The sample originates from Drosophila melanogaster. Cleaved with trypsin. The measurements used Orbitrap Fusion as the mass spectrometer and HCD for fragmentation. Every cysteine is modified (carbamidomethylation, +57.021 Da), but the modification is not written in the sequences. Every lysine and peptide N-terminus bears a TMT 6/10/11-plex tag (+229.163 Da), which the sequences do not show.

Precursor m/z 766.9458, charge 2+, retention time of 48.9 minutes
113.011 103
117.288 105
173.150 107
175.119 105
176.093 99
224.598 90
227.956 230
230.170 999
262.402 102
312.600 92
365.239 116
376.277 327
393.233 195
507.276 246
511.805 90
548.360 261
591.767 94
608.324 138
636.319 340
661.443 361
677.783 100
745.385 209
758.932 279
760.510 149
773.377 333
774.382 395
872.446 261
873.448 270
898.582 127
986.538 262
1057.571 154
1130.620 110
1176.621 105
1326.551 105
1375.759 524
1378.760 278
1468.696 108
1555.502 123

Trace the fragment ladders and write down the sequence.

Precursor record: m/z 766.9458 | charge 2+ | neutral mass 1531.877 Da.

y series from the C-terminal end, starting value H2O + H+ (19.018):
y1 376.277: +357.259 = K(+229.16)
y3 548.360: +172.083 = a gap, perhaps A + T
y4 661.443: +113.083 = L/I
y5 760.510: +99.067 = V
Last y ion to whole peptide (MH+): 772.37 = a gap (residues unknown)

b series, read from the N-terminus, beginning at a proton (1.007):
b1 393.233: +392.226 = Y with the terminal +229.16
b2 507.276: +114.043 = N
b3 636.319: +129.043 = E
b4 773.377: +137.058 = H
b5 872.446: +99.069 = V

The steps fix YNEHVL(172.083 Da)K, where a mass stands for residues that they leave open. L is written for L/I.

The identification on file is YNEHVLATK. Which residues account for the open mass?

Gap 172.083 -> AT (172.085)
The whole peptide comes to 1531.876 Da, against 1531.877 measured.

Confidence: confident, 99%
Annotated peaks:
230.17 → intact tag
661.44 → y4
636.32 → b3
773.38 → b4
376.28 → y1
873.45 → b5 M+1
548.36 → y3
872.45 → b5
507.28 → b2
745.39 → a4
393.23 → b1
760.51 → y5
608.32 → a3
365.24 → a1